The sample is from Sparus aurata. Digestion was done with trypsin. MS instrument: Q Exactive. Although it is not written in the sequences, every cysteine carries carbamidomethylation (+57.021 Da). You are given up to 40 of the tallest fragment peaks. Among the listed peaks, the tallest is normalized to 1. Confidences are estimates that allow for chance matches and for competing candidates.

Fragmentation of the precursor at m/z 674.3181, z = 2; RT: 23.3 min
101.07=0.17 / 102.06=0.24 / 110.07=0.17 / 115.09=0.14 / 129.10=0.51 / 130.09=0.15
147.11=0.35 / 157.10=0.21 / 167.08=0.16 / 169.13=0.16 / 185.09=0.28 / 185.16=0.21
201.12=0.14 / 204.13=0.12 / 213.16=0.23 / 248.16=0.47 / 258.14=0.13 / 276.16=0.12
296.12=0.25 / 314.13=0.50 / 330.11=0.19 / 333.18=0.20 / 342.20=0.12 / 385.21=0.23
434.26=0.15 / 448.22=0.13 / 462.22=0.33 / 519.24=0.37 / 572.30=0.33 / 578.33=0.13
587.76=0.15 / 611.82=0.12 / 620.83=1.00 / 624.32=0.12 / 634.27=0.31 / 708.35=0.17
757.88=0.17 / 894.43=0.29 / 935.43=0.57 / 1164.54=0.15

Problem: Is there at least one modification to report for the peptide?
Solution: No, nothing to report.

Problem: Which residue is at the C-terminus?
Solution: K = lysine.

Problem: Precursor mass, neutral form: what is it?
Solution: Subtract 1.00728 from the m/z and multiply the result by 2: 1346.622 Da.

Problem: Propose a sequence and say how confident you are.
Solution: PSEVTTVDGGEEK (near certain)

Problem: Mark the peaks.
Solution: 935.43 y9+, 129.10 y1-H2O+, 314.13 b3+, 519.24 y5+, 147.11 y1+, 462.22 y4+, 634.27 y6+, 185.09 b2+, 296.12 b3-H2O+, 102.06 imm(E), 157.10 a2+, 167.08 b2-H2O+, 130.09 y1-NH3+, 258.14 y2-H2O+, 276.16 y2+

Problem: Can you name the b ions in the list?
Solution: b2 and b3.

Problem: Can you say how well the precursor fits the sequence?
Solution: The expected m/z is 674.3174, making the error +1.1 ppm.

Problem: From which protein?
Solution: 5'-nucleotidase, cytosolic IB b (LOC115574610, A0A671Y2P5), residues 6 to 18.

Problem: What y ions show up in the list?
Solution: y1, y2, y4, y5, y6 and y9.